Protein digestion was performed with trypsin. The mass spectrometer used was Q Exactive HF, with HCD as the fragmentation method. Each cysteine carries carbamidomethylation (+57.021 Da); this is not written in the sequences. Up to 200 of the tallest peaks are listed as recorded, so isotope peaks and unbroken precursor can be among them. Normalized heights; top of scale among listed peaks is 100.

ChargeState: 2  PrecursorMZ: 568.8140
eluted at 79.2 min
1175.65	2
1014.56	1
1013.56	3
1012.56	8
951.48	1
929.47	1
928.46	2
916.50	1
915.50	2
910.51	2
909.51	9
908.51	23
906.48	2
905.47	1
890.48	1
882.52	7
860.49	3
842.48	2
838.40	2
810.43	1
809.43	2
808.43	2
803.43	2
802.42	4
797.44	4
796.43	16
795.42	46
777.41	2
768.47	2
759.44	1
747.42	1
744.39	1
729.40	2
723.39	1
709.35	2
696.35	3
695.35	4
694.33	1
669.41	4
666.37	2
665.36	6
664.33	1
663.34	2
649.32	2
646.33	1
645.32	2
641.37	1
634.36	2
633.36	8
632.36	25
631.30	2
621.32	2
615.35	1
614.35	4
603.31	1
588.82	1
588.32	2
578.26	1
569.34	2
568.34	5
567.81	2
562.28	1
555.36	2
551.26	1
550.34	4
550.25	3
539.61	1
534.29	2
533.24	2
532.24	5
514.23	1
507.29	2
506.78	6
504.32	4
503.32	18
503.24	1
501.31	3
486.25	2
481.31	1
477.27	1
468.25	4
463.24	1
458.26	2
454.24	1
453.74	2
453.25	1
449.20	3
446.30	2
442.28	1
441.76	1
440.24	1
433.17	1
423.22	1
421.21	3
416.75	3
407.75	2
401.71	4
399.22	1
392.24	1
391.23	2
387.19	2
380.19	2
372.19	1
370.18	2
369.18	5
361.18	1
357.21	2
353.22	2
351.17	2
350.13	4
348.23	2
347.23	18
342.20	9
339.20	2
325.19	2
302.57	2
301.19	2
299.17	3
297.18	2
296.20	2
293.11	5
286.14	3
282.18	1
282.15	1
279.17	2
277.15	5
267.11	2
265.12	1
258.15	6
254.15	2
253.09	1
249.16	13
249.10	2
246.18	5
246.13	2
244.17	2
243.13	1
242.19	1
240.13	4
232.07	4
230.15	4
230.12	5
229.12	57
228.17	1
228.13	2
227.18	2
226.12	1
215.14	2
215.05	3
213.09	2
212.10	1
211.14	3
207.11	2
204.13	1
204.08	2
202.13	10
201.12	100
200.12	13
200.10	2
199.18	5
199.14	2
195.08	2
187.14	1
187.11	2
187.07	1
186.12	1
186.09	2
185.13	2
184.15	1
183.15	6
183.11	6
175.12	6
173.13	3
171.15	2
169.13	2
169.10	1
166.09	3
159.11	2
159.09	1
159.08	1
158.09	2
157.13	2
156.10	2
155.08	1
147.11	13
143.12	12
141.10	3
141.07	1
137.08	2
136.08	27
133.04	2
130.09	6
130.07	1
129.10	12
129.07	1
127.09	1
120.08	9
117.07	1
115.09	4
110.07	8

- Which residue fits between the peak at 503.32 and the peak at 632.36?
  The spacing comes out at 129.04. That corresponds to glutamate (E), residue mass 129.04.

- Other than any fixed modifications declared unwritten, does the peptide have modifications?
  No reportable modification.

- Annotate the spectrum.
  y1 +K at 147.11 | y2 +V at 246.18 | y3 +T at 347.23 | y4 +V at 446.30 | y5 +G at 503.32 | y6 +E at 632.36 | y7 +Y at 795.42 | y8 +L at 908.51 | b2 +DL at 229.12 | b3 +L at 342.20 | y1-H2O at 129.10 | y1-NH3 at 130.09 | y2-H2O at 228.17 | y6-H2O at 614.35 | y7-H2O at 777.41 | a2 at 201.12 | internal EG-CO at 159.08 | internal EG at 187.07 | internal LL-CO at 199.18 | internal LL at 227.18 | internal GVT-H2O at 240.13 | internal LY-CO at 249.16 | internal GVT at 258.15 | internal YE-CO at 265.12 | internal LY at 277.15 | internal EGV at 286.14 | internal YE at 293.11 | internal YEG at 350.13 | internal GVTV at 357.21 | internal EGVT at 387.19 | internal YEGV at 449.20 | imm(Y) at 136.08 | imm(Y)+i at 137.08 | a2+i at 202.13 | b2+i at 230.12 | y3+i at 348.23 | y5+i at 504.32 | y6-H2O+i at 615.35 | y6+i at 633.36 | y6+2i at 634.36 | y7+i at 796.43 | y8+i at 909.51 | y8+2i at 910.51

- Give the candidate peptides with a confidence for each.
  DLLYEGVTVK
Confidence: 0.99
Runners-up: none close

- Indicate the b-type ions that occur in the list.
  b2 and b3.

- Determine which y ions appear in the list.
  y1, y2, y3, y4, y5, y6, y7 and y8.

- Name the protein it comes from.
  86 kDa early-staged encapsulation inducing protein (enp-6, Q9Y1W5), residues 449 to 458.